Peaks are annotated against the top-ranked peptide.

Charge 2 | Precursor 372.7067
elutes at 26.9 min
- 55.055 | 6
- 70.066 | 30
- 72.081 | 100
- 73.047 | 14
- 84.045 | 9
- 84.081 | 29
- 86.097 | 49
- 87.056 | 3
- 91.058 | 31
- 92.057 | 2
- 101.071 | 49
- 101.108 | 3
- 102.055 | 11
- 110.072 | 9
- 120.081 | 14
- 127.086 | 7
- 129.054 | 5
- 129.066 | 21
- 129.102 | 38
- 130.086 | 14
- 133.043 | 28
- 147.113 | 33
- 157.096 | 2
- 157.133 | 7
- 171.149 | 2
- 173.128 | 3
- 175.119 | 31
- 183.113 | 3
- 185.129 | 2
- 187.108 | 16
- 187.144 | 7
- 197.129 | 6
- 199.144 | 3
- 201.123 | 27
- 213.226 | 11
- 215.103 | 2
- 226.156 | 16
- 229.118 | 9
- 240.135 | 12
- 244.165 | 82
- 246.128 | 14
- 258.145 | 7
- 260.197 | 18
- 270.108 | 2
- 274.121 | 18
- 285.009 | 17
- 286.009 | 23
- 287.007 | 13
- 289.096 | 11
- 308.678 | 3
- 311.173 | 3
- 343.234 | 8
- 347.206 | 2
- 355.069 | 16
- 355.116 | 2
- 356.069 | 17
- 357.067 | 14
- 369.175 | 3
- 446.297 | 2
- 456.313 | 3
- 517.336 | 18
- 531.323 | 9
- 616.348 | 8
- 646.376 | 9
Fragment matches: {"y1": 147.113, "y2": 244.165, "y3": 343.234, "y4": 456.313, "y5": 616.348, "y5++": 308.678, "b2": 129.066, "b3": 289.096, "y1-H2O": 129.102, "y1-NH3": 130.086, "y2-H2O": 226.156, "a2": 101.071, "internal-VP": 197.129, "internal-C[+57.0215]L-CO": 246.128, "internal-C[+57.0215]L": 274.121, "immonium P": 70.066, "immonium V": 72.081, "immonium K-NH3": 84.081, "immonium L/I": 86.097, "immonium K": 101.108, "immonium C(cam)": 133.043}
What it could be:
#1 GAC[+57.0215]LVPK (99%)
PTMs: carbamidomethylation on C3 | Formula: C32H57N9O9S | Theoretical neutral mass: 743.4000 Da | Precursor mass error: -1.5 ppm | Intensity explained: 57% | Protein's organism: Dreissena polymorpha | Observed mass: 743.399 Da

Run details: The biological material was derived from Dreissena polymorpha. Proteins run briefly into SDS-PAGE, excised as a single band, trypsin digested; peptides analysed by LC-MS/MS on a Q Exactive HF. The peptides come from proteins digested with trypsin.